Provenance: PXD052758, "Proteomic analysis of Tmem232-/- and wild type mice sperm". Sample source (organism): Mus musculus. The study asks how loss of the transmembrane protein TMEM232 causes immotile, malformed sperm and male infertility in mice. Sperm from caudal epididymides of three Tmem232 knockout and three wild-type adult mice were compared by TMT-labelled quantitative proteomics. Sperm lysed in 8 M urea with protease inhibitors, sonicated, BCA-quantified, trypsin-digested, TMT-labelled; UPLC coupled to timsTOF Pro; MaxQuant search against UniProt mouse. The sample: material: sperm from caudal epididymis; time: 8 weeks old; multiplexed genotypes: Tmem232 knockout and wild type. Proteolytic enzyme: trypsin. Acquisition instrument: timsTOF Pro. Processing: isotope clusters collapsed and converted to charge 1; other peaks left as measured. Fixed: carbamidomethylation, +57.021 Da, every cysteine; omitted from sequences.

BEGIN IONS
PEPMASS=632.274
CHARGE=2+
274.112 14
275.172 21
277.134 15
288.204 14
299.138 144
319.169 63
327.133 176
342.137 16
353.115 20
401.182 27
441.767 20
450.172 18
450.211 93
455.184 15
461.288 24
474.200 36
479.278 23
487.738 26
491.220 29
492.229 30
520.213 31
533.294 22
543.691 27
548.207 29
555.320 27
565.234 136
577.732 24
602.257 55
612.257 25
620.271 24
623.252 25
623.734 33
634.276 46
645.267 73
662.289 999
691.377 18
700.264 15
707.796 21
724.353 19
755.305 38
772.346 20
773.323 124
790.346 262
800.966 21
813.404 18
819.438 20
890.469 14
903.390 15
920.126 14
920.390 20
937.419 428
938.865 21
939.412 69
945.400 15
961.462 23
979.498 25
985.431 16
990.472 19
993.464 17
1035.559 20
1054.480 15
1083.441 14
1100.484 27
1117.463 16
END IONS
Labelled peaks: 319.17 (y3); 450.21 (y4); 565.23 (y5); 662.29 (y6); 790.35 (y7); 937.42 (y8); 1100.48 (y9); 327.13 (b2); 474.20 (b3); 602.26 (b4); 548.21 (y5-17); 645.27 (y6-17); 772.35 (y7-18); 773.32 (y7-17); 920.39 (y8-17); 1083.44 (y9-17); 299.14 (a2)
Proposed peptide: YYFQPDMGSR
Confidence: 99%
Mods: none | Share of listed intensity explained: 72% | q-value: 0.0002 | Protein match: Collagen alpha-6(VI) chain (Col6a6, Q8C6K9) | Location: 1087-1096 | Observed mass: 1262.533 Da | Order not shown by the fragments: G8-R10